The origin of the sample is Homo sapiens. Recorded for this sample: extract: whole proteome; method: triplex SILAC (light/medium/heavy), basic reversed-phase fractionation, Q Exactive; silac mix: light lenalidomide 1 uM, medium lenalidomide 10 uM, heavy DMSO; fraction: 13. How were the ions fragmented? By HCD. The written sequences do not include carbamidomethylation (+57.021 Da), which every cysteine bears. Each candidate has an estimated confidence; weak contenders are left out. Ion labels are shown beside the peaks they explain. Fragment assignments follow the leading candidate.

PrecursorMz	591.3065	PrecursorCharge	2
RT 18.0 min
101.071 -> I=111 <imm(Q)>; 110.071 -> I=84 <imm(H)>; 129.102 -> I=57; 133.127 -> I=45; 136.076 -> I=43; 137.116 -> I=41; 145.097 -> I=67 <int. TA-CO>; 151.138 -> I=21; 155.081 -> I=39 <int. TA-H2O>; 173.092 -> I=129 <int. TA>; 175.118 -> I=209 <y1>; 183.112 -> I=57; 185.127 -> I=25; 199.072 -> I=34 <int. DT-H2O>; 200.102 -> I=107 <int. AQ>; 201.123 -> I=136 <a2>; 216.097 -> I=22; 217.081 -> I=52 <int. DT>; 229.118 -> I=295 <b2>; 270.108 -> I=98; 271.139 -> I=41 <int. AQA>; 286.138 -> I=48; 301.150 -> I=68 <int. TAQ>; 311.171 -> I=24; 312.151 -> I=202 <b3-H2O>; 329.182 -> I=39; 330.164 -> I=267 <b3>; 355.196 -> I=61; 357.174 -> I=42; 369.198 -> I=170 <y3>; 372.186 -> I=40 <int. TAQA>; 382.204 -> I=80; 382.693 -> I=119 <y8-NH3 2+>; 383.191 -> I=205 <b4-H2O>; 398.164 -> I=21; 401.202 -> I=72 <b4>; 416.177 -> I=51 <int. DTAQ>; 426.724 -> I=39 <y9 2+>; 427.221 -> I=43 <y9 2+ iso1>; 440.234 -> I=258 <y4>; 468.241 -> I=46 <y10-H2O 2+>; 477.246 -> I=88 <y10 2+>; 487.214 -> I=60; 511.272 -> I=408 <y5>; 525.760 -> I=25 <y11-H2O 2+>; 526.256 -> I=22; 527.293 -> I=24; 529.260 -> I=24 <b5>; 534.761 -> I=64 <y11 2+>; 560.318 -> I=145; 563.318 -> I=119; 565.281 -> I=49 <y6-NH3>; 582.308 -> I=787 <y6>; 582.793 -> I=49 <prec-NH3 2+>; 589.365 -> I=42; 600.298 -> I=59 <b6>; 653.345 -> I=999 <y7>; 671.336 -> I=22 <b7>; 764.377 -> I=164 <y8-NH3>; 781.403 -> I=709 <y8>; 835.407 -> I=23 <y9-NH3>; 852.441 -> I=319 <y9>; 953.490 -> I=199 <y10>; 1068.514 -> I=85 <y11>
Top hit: LDTAQAAAAGHR
Probability correct: 90%
PTMs: none; Calculated monoisotopic mass: 1180.5949 Da; Explained intensity: 86%; Cleavages seen: 10 of 11; Organism: Homo sapiens; Order not fixed by the main ion series: G10-H11